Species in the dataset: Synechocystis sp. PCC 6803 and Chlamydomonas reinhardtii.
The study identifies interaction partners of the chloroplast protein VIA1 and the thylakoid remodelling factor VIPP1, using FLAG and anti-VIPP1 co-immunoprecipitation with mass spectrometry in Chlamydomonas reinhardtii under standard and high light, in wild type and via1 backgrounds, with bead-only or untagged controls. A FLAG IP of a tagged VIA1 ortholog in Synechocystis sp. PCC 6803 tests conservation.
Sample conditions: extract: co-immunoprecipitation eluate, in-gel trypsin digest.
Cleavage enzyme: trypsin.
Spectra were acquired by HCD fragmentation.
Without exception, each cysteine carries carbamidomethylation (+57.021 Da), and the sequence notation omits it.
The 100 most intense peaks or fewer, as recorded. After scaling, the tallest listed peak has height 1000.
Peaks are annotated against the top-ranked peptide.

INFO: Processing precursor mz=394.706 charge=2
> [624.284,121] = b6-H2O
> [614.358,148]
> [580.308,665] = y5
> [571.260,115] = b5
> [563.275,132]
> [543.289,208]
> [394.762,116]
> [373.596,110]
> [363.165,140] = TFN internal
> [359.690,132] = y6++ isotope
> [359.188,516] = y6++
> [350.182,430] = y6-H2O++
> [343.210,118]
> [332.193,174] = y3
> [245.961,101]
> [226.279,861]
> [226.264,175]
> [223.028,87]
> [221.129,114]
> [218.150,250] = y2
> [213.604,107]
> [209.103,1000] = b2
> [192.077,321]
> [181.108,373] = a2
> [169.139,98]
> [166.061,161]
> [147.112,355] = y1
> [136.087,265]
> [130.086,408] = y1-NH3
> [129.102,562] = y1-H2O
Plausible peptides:
1) AHTFNAK, 99%
Mods: none | Elemental formula: C35H53N11O10 | Theoretical neutral mass: 787.3977 Da | Matched intensity: 63% | Bond coverage: 5 of 6 | From protein: threonine synthase (CHLRE_10g451900v5, A8HZZ1) | Residues: 42-48 | Observed mass: 787.397 Da | Order not shown by the fragments: T3-F4